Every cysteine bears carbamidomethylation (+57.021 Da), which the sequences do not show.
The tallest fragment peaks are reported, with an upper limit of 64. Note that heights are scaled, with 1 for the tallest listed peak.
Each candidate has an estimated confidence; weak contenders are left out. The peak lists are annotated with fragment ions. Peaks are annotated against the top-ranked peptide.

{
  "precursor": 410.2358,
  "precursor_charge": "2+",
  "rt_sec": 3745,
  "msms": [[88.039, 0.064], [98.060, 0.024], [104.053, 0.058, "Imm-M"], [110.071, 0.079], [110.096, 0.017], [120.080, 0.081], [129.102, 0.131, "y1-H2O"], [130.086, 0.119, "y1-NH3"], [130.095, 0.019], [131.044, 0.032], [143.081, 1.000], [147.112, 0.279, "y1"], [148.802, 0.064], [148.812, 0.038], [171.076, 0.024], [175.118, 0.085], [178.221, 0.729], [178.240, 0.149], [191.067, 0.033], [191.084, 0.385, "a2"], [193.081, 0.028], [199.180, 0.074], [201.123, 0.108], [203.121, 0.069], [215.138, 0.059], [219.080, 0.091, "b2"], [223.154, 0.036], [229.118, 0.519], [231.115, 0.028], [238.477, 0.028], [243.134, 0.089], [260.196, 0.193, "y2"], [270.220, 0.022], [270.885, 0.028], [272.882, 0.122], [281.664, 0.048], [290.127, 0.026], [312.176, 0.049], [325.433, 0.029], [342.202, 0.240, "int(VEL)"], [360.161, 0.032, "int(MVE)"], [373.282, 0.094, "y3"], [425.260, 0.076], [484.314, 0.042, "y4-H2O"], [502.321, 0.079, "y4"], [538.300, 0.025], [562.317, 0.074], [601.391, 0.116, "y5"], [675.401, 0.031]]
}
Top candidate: SMVELLK (confidence 99%)
Matched intensity: 32% | Cleavages seen: 5 of 6 | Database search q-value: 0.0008 | Order not fixed by the main ion series: S1-M2

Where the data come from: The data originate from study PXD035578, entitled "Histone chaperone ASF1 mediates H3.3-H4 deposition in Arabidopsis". The origin of the sample is Arabidopsis thaliana. Experimental condition: strain: Col-0; method: IP-MS, 140 min gradient, Orbitrap. Peptides were generated by digestion with trypsin. The fragmentation method was HCD.